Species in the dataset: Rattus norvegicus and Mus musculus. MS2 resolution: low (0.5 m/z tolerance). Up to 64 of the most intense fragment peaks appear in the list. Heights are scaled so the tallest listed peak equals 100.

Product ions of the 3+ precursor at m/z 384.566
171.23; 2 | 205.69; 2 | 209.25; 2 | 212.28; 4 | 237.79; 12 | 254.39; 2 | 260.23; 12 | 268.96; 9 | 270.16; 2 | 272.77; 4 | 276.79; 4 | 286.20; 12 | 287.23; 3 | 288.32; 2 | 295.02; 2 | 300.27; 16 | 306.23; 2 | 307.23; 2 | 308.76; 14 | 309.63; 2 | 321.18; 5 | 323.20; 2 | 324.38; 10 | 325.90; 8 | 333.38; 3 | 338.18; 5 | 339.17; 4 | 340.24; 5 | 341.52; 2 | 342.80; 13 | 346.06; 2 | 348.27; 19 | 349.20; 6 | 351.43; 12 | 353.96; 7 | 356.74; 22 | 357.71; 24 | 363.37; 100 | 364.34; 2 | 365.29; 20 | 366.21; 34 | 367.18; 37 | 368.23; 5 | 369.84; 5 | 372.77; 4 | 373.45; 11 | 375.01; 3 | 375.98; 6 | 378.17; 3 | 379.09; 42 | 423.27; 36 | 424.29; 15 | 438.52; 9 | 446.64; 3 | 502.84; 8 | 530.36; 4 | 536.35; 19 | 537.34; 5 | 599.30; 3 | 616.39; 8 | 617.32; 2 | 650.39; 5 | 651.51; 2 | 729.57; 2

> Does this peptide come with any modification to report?
Yes, namely oxidation on M1.

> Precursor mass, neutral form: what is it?
1150.676 Da. Working: subtract the proton mass 1.00728 from the m/z, then multiply by 3.

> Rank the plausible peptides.
M[Oxidation]KLLNLYIK
Probability correct: 0.98

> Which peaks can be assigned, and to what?
m/z 260.23: y2+
m/z 423.27: y3+
m/z 536.35: y4+
m/z 268.96: y4++
m/z 650.39: y5+
m/z 325.90: y5++
m/z 502.84: y8++
m/z 616.39: b5+
m/z 308.76: b5++
m/z 729.57: b6+
m/z 365.29: b6++
m/z 537.34: y4+ isotope
m/z 617.32: b5+ isotope
m/z 651.51: y5+ isotope

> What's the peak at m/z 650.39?
m/z 650.39 is due to y5+, that is, the last 5 residues (NLYIK), charge 1+.